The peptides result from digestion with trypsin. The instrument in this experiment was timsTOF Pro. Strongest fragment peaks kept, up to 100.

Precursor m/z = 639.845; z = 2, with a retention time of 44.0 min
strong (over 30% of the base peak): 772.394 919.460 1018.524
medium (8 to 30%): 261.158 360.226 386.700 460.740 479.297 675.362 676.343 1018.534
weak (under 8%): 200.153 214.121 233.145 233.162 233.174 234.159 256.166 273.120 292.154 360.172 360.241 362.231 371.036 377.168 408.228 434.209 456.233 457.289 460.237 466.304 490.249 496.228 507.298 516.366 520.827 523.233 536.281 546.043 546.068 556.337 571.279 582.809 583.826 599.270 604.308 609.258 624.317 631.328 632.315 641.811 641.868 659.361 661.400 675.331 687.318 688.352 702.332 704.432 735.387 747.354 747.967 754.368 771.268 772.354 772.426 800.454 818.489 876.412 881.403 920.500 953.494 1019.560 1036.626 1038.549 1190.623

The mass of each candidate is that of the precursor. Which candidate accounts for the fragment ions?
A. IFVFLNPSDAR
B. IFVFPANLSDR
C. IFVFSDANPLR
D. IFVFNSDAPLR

Choice B (IFVFPANLSDR). Matched b and y ions: 8 for A, 10 for B, 8 for C and 8 for D.

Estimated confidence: 99%
Peak labels: 772.39: y7, 919.46: y8, 261.16: b2, 386.70: y7++, 360.23: b3, 1018.53: y9, 460.24: y8++, 233.16: a2, 631.33: parent-NH3++, 604.31: y5, 675.33: y6, 507.30: b4, 273.12: y2-NH3